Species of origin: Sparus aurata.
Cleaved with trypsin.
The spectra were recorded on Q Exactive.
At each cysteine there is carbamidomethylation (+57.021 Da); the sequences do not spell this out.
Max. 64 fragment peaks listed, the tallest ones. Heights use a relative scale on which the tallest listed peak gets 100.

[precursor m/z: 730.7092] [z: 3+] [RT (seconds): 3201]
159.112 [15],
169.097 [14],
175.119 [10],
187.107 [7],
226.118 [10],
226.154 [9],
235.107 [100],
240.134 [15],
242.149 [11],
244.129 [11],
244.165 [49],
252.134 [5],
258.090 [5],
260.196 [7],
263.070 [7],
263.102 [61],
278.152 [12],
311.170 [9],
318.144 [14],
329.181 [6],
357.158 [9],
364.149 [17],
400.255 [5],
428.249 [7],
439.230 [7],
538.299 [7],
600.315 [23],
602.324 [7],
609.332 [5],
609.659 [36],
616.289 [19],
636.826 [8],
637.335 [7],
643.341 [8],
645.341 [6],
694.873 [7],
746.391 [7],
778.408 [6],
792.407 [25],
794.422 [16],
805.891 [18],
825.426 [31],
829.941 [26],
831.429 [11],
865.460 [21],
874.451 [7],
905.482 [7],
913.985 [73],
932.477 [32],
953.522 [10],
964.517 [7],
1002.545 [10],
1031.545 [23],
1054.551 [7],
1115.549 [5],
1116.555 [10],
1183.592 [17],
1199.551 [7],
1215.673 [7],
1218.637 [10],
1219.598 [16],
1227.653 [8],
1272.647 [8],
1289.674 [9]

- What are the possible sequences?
  1. DFTPAAAQVAHQKPQPCVPK, 99%

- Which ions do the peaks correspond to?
  internal PA = 169.097; internal PQ = 226.118; y2-H2O = 226.154; a2 = 235.107; internal PAA = 240.134; y2 = 244.165; y4²⁺ = 252.134; internal PC = 258.090; b2 = 263.102; internal PAAA = 311.170; internal PCV = 357.158; b3 = 364.149; internal PAAAQ = 439.230; internal PAAAQV = 538.299; y5 = 600.315; y17³⁺ = 609.659; y11-NH3²⁺ = 636.826; y18³⁺ = 643.341; y11²⁺ = 645.341; y12²⁺ = 694.873; y14²⁺ = 794.422; y7 = 825.426; y15²⁺ = 829.941; y16²⁺ = 865.460; y17²⁺ = 913.985; y8 = 953.522; y18²⁺ = 964.517; y10 = 1218.637; y11-NH3 = 1272.647; y11 = 1289.674